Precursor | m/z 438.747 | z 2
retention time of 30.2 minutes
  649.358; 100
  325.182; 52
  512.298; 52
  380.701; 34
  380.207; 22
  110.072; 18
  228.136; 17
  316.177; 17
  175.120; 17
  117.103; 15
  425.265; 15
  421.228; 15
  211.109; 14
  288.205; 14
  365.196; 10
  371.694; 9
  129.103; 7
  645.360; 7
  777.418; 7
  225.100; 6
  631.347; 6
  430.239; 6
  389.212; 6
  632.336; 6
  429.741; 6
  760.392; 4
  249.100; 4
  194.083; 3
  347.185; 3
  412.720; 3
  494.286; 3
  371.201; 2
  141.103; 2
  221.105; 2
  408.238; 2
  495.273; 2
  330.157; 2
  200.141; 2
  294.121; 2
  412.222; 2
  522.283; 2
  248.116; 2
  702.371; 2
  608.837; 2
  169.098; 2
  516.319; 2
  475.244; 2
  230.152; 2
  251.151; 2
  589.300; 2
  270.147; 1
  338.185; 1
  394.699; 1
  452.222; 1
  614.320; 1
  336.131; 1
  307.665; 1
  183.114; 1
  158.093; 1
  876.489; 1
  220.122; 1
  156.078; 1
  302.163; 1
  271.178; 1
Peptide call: VQHSHLR - firm
Chemical formula: C37H61N15O10; Intensity explained: 82%; Protein match: BTB/POZ domain-containing protein KCTD3 (KCTD3, Q9Y597); Protein's organism: Homo sapiens; Observed mass: 875.479 Da; Order not shown by the fragments: none
Assigned peaks: 175.12: y1; 288.21: y2; 425.27: y3; 512.30: y4; 649.36: y5; 325.18: y5^2+; 777.42: y6; 389.21: y6^2+; 228.14: b2; 365.20: b3; 702.37: b6; 158.09: y1-17; 271.18: y2-17; 408.24: y3-17; 494.29: y4-18; 495.27: y4-17; 631.35: y5-18; 632.34: y5-17; 316.18: y5-18^2+; 760.39: y6-17; 380.21: y6-18^2+; 380.70: y6-17^2+; 211.11: b2-17; 347.19: b3-18; 200.14: a2; 429.74: p-18^2+; 876.49: p; 225.10: int HS; 251.15: int HL; 338.19: int SHL; 475.24: int HSHL; 110.07: Imm-H; 430.24: p-18^2+ M+1

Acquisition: Sample from Homo sapiens. Precursor fragmentation: HCD.